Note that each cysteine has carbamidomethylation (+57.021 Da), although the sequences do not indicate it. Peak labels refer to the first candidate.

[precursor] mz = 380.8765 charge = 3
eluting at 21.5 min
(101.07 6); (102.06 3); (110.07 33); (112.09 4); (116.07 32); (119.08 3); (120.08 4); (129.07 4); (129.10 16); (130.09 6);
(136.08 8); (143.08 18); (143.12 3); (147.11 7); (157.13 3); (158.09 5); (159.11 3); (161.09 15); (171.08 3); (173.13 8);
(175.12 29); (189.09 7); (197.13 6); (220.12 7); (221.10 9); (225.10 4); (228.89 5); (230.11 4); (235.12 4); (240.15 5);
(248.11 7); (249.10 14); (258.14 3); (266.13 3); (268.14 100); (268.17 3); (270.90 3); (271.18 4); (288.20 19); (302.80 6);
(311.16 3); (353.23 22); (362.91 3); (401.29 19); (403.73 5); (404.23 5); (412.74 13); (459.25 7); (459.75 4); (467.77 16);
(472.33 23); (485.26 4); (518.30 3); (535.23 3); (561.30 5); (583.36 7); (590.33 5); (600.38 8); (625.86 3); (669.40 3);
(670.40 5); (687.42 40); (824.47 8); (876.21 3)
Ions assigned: 101.07 [Imm-Q] | 110.07 [Imm-H] | 112.09 [Imm-R-NH3] | 158.09 [y1-NH3] | 161.09 [a2] | 171.08 [b2-H2O] | 175.12 [y1] | 189.09 [b2] | 225.10 [int. HS] | 230.11 [int. TQ] | 266.13 [int. QH] | 271.18 [y2-NH3] | 288.20 [y2] | 401.29 [y3] | 403.73 [y7-H2O^2+] | 404.23 [y7-NH3^2+] | 412.74 [y7^2+] | 467.77 [y8-H2O^2+] | 472.33 [y4] | 518.30 [y9-H2O^2+] | 583.36 [y5-NH3] | 600.38 [y5] | 669.40 [y6-H2O] | 670.40 [y6-NH3] | 687.42 [y6] | 824.47 [y7]
Call: STQHSQALLR
Probability: 99%
Chemical formula: C47H81N17O16; Calculated monoisotopic mass: 1139.6047 Da; Precursor mass error: +2.6 ppm; Intensity explained: 45%; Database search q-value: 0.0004; Neutral mass: 1139.608 Da; Residues the ladder does not order: S1-T2

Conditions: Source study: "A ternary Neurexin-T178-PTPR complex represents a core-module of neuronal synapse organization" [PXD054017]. The study's record names Mus musculus and Rattus norvegicus. Digestion enzyme: trypsin. Fragmentation was carried out by HCD.